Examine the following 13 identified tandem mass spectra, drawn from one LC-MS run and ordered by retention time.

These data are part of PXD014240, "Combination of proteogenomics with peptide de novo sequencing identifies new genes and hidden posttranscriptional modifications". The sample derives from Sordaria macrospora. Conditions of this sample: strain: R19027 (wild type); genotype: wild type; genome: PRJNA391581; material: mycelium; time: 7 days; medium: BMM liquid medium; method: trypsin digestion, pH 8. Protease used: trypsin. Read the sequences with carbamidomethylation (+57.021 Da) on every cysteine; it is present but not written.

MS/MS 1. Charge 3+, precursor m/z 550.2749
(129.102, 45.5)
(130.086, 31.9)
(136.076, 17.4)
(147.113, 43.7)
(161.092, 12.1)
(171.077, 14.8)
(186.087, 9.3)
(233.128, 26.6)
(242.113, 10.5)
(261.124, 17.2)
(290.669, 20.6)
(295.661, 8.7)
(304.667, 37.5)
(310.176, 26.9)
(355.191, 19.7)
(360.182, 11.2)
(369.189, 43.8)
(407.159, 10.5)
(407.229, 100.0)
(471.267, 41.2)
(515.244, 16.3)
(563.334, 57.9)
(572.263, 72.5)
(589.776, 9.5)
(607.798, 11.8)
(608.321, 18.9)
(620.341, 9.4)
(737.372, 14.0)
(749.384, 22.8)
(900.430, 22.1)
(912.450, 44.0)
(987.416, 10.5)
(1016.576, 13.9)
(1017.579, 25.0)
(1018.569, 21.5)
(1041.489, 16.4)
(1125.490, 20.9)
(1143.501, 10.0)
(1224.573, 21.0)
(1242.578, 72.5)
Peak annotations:
407.229  y3
1242.578  b10
572.263  b9²⁺
129.102  y1-H2O
912.450  y7
369.189  b6²⁺
147.113  y1
471.267  b4
304.667  b5²⁺
130.086  y1-NH3
310.176  y2
233.128  internal-PY-CO
749.384  y6
900.430  b7
1224.573  b10-H2O
608.321  b5
136.076  imm Y
261.124  internal-PY
1041.489  y8
515.244  b8²⁺
737.372  b6
360.182  b6-H2O²⁺
407.159  internal-YEN
589.776  y9²⁺
620.341  y5
295.661  b5-H2O²⁺
Best candidate: RKADHEYENVPYK
Chance of being right: 99%

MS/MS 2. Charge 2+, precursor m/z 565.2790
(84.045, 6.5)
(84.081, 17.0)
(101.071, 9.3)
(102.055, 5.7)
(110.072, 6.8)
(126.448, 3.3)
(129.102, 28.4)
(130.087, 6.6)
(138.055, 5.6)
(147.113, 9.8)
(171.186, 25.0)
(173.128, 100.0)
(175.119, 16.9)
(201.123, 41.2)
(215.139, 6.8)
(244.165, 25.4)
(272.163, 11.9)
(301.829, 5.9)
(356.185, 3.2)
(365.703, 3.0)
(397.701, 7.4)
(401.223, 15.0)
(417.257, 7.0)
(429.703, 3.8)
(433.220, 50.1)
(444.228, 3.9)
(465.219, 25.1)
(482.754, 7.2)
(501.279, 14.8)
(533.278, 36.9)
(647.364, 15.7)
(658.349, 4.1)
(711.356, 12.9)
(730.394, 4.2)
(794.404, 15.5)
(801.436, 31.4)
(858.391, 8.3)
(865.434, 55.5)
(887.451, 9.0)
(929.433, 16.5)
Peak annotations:
173.128  a2
865.434  y7-CH4SO
433.220  y7-CH4SO²⁺
201.123  b2
533.278  parent-CH4SO²⁺
244.165  a3
465.219  y7²⁺
84.081  imm K-NH3
175.119  y1
929.433  y7
647.364  y5-CH4SO
711.356  y5
272.163  b3
858.391  y6
397.701  y6-CH4SO²⁺
417.257  y3
429.703  y6²⁺
356.185  y5²⁺
Best candidate: TVAM[Oxidation]M[Oxidation]FNKR
Chance of being right: 99%

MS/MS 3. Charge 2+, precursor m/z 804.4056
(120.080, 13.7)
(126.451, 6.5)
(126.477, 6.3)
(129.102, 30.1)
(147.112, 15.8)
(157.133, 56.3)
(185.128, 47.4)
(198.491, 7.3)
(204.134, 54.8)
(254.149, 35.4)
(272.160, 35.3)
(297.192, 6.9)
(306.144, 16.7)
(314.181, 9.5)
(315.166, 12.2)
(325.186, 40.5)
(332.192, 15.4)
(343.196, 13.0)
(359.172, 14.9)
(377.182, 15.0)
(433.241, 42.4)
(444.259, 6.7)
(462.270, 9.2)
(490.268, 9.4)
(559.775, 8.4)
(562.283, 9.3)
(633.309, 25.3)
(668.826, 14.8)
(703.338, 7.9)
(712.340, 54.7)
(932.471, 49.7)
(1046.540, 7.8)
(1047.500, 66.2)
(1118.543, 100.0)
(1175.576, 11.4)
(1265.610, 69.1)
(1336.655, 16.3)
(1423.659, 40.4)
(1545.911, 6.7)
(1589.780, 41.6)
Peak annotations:
1118.543  y10
1265.610  y11
1047.500  y9
157.133  a2
204.134  y2
712.340  y13²⁺
932.471  y8
185.128  b2
433.241  y4
325.186  b4-H2O
254.149  b3-H2O
272.160  b3
129.102  y1-H2O
633.309  y11²⁺
306.144  internal-SAF
1336.655  y12
147.112  y1
332.192  y3
377.182  internal-SAFA
668.826  y12²⁺
120.080  imm F
343.196  b4
315.166  y3-NH3
1175.576  b11
314.181  y3-H2O
490.268  b5
562.283  y5
462.270  a5
559.775  y10²⁺
703.338  y13-H2O²⁺
Best candidate: ALSAFADKNQETQGK
Chance of being right: 99%

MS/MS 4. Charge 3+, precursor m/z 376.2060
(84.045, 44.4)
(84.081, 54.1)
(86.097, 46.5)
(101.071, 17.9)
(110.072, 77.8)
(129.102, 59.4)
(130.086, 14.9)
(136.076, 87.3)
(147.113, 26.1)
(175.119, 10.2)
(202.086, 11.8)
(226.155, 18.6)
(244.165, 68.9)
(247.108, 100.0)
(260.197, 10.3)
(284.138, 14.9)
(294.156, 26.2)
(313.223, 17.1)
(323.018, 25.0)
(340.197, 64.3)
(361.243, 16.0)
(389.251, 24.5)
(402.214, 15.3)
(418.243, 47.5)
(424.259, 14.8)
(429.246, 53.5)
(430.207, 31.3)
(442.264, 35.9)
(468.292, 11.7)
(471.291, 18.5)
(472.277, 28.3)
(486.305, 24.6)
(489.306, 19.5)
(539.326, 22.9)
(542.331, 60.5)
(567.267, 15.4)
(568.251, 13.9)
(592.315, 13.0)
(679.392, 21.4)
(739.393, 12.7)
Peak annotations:
136.076  imm Y
110.072  imm H
244.165  y2
340.197  y6²⁺
542.331  y5
129.102  y1-H2O
84.081  imm K-NH3
429.246  y4
418.243  y8²⁺
86.097  imm L/I
84.045  imm Q-NH3
430.207  b4-H2O
294.156  internal-GVH
147.113  y1
679.392  y6
226.155  y2-H2O
101.071  a1
567.267  b5-H2O
130.086  y1-NH3
284.138  b5-H2O²⁺
568.251  b5-NH3
Best candidate: QYGVHLGQPK
Chance of being right: 99%
Likely also present: KAIEPVQTLK, 3+, precursor 376.23. Ions: y2 260.197, b3 313.223, y3 361.243, b4 442.264, y4 489.306

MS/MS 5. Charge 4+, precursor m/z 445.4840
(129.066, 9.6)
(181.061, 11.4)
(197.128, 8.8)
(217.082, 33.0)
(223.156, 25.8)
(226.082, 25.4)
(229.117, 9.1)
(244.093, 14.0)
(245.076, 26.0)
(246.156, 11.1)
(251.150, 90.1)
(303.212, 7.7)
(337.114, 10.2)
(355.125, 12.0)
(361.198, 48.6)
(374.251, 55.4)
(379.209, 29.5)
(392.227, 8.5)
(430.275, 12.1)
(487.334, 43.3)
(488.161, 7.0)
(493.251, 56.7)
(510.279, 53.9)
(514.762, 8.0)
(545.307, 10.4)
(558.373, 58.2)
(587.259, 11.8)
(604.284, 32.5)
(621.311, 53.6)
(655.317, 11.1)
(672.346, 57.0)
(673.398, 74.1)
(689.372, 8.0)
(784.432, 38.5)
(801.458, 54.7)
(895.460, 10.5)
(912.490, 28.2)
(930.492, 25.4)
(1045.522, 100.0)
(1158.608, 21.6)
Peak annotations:
1045.522  y9
251.150  b2
673.398  y6
558.373  y5
493.251  b4
374.251  y3
801.458  y7
621.311  b5
361.198  b3-H2O
487.334  y4
784.432  y7-NH3
217.082  internal-DE-CO
604.284  b5-NH3
379.209  b3
912.490  y8-H2O
245.076  internal-DE
223.156  a2
930.492  y8
1158.608  y10
244.093  internal-QD
229.117  internal-ID
392.227  y7-H2O²⁺
303.212  y2
488.161  internal-DEQD
Best candidate: HLQNQIDEQDAIARK
Chance of being right: 99%

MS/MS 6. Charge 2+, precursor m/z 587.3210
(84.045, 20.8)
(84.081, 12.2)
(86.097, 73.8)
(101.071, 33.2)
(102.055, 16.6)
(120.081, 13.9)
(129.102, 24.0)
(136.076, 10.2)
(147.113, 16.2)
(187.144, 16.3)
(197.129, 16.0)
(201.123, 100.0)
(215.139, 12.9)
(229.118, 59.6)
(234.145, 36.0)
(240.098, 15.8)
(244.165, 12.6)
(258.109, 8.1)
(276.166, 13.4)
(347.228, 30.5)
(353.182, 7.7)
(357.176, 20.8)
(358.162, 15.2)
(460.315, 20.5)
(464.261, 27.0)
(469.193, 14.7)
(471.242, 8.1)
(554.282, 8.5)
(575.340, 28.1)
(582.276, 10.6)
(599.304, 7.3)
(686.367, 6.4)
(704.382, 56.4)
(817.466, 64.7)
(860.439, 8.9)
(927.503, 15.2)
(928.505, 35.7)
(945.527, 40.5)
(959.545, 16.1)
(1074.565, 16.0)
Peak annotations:
201.123  a2
86.097  imm L/I
817.466  y7
229.118  b2
704.382  y6
945.527  y8
234.145  y2
928.505  y8-NH3
101.071  imm Q
347.228  y3
575.340  y5
464.261  y8-H2O²⁺
129.102  y1-H2O
357.176  b3
84.045  imm E-H2O
460.315  y4
102.055  imm E
147.113  y1
1074.565  y9
240.098  internal-EQ-H2O
358.162  internal-LED
84.081  imm K-NH3
582.276  b5-NH3
258.109  internal-EQ
471.242  internal-LEDI
599.304  b5
686.367  y6-H2O
Best candidate: VEQLEDILSK
Chance of being right: 99%

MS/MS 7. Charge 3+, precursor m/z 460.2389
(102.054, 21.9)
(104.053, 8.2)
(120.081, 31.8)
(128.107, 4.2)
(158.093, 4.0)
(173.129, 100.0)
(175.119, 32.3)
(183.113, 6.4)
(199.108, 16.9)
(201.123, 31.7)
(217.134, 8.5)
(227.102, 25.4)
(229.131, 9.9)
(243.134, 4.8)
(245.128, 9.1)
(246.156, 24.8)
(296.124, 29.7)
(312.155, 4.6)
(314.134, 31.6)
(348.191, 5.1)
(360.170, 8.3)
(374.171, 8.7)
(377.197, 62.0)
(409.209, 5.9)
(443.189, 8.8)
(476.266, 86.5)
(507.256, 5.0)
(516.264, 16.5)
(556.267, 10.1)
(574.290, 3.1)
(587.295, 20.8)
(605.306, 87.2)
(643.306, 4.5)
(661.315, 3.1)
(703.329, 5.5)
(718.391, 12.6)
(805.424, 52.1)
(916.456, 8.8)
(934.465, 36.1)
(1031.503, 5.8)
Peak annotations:
173.129  a2
605.306  y5
476.266  y4
377.197  y3
805.424  y7
934.465  y8
175.119  y1
120.081  imm F
201.123  b2
314.134  internal-PES
296.124  internal-PES-H2O
227.102  internal-PE
246.156  y2
102.054  imm E
587.295  y5-H2O
199.108  internal-PE-CO
516.264  y9²⁺
718.391  y6
229.131  y2-NH3
245.128  internal-FP
916.456  y8-H2O
374.171  internal-FPE
217.134  internal-FP-CO
360.170  y3-NH3
104.053  imm M
183.113  b2-H2O
348.191  b3
507.256  y9-H2O²⁺
243.134  internal-LE
643.306  b6-H2O
158.093  y1-NH3
574.290  b5
661.315  b6
Best candidate: SIFPESLEVMAR
Chance of being right: 99%

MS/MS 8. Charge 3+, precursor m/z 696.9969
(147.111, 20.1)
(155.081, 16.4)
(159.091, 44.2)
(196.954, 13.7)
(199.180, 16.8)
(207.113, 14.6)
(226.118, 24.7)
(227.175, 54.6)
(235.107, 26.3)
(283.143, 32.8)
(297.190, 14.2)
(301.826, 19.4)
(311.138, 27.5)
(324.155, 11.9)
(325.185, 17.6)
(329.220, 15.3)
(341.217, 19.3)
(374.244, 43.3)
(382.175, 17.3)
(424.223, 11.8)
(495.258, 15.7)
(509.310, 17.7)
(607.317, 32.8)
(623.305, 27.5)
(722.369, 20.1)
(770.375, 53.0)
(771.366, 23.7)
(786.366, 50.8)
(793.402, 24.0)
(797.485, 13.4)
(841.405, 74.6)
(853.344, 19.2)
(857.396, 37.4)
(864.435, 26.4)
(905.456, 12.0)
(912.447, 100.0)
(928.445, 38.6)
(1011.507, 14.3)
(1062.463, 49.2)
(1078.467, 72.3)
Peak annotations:
912.447  y8
841.405  y7
1078.467  b9
770.375  y6
159.091  imm W
607.317  y5
226.118  internal-PGA
147.111  y1
853.344  b6
325.185  internal-PGAV
1011.507  y9
Best candidate: FKEM[Oxidation]DWPGAVAAYSEMIK
Chance of being right: 90%

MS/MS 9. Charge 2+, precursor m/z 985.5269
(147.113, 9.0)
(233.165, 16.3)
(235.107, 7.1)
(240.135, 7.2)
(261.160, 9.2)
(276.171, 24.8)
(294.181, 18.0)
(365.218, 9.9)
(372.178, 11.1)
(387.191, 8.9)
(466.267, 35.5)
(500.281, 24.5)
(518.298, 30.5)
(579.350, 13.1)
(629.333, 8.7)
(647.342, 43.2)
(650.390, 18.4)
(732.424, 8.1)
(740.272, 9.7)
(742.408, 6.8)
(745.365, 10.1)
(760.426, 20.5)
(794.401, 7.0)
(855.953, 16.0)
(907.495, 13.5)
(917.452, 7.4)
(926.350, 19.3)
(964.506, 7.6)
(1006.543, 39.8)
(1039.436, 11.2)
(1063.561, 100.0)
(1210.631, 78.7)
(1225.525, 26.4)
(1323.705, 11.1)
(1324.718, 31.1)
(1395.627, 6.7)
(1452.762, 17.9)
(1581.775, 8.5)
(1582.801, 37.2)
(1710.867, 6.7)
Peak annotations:
1063.561  y10
1210.631  y11
647.342  b5
1006.543  y9
466.267  y4
518.298  b4
276.171  y2-H2O
760.426  b6
650.390  y6
294.181  y2
1452.762  y13
233.165  a2
907.495  b7
579.350  y5
372.178  internal-EEI
1323.705  y12
365.218  y3
261.160  b2
147.113  y1
387.191  internal-KEE
629.333  b5-H2O
732.424  y7-NH3
964.506  b8
742.408  b6-H2O
Best candidate: IFKEEIFGPCVAITAFK
Chance of being right: 99%

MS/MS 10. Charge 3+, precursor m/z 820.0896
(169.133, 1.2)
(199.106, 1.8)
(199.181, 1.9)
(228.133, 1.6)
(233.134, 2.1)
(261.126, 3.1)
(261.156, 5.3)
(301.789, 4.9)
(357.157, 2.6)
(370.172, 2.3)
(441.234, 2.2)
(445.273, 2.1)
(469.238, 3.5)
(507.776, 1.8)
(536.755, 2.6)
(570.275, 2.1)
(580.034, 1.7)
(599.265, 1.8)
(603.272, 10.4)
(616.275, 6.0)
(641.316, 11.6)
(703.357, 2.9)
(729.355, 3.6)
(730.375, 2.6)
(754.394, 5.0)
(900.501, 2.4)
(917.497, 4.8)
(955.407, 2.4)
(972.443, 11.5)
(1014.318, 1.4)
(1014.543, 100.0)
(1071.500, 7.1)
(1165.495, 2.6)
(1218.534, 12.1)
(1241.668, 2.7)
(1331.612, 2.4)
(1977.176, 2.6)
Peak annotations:
1014.543  y9
1218.534  b11
972.443  b9
603.272  b5
1071.500  b10
616.275  internal-PSANVM[Oxidation]
261.156  y2
917.497  y8
469.238  internal-PSANV
261.126  internal-M[Oxidation]L
703.357  y6
357.157  b3-H2O
955.407  b9-NH3
1331.612  b12
370.172  internal-PSAN
441.234  internal-PTIE
445.273  y4
570.275  internal-PTIEE
507.776  y9²⁺
199.106  internal-PT
228.133  internal-IN
Best candidate: WSTLDPSANVM[Oxidation]LIPTIEEAINK
Chance of being right: 90%

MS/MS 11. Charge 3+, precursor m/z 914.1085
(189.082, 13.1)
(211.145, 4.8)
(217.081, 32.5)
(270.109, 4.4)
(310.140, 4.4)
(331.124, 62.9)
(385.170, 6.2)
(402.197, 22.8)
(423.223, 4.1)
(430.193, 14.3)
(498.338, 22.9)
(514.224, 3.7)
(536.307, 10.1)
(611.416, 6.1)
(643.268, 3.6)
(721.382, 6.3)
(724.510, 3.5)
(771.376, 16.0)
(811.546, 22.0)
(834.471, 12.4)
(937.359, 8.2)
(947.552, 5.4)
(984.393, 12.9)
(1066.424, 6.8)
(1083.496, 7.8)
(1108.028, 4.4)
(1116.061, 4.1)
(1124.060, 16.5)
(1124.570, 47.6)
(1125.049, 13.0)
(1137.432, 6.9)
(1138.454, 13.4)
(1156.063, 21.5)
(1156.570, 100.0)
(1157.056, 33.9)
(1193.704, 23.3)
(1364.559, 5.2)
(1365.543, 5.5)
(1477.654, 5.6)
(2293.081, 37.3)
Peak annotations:
331.124  b3
2293.081  y20-H2O
217.081  b2
402.197  a4
1156.063  y20²⁺
1124.060  y20-CH4SO²⁺
430.193  b4
536.307  internal-PPDLL
937.359  y7
1137.432  y9
1066.424  y8
1477.654  y12
1364.559  y11
310.140  internal-PPD
423.223  internal-PPDL
514.224  y4
643.268  y5
Best candidate: SENVPPDLLGQLLNLAEFM[Oxidation]EHDDK
Chance of being right: 90%

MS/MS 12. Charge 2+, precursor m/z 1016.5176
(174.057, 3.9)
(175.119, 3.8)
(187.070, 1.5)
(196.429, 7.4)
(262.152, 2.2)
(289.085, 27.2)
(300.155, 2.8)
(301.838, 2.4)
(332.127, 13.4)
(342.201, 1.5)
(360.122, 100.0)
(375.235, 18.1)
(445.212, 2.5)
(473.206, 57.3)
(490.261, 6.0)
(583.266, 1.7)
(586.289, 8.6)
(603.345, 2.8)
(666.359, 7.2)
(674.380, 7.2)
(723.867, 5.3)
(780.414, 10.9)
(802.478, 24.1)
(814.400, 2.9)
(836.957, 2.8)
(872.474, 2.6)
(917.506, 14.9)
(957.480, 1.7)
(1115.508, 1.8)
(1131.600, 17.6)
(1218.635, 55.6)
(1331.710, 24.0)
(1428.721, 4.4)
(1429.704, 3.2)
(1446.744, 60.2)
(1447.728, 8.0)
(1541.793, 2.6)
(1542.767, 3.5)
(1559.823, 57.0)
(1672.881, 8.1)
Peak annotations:
360.122  b3
1446.744  y13
473.206  b4
1559.823  y14
1218.635  y11
289.085  b2
802.478  y7
1331.710  y12
375.235  y3
1131.600  y10
917.506  y8
332.127  a3
780.414  y14²⁺
586.289  b5
666.359  y12²⁺
674.380  y6
490.261  y4
723.867  y13²⁺
1428.721  y13-H2O
174.057  b1
175.119  y1
1542.767  b14
1429.704  b13
814.400  b7
300.155  internal-DAI
603.345  y5
836.957  y15²⁺
872.474  y16²⁺
1541.793  y14-H2O
445.212  a4
262.152  y2
187.070  internal-DA
342.201  internal-IID
Best candidate: [Acetyl]-MDAIIDLSDVDKALDLSR
Chance of being right: 99%

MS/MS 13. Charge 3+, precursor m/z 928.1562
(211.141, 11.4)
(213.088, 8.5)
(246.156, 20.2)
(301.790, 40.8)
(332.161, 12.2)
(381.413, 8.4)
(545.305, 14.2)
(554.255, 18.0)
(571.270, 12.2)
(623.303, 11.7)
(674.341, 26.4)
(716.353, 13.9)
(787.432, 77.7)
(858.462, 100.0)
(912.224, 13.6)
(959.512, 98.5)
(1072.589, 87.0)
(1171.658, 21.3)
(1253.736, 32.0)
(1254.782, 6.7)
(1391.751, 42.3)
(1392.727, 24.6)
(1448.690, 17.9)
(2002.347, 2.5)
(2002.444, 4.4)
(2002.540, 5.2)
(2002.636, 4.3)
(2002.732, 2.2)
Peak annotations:
858.462  y8
959.512  y9
1072.589  y10
787.432  y7
1391.751  y13
674.341  y6
1171.658  y11
246.156  y2
554.255  b7-NH3
1448.690  b15
545.305  y5
332.161  internal-PYA
571.270  b7
Best candidate: GNTAAGVFTQPYALGYVLTALEEAVAR
Chance of being right: 90%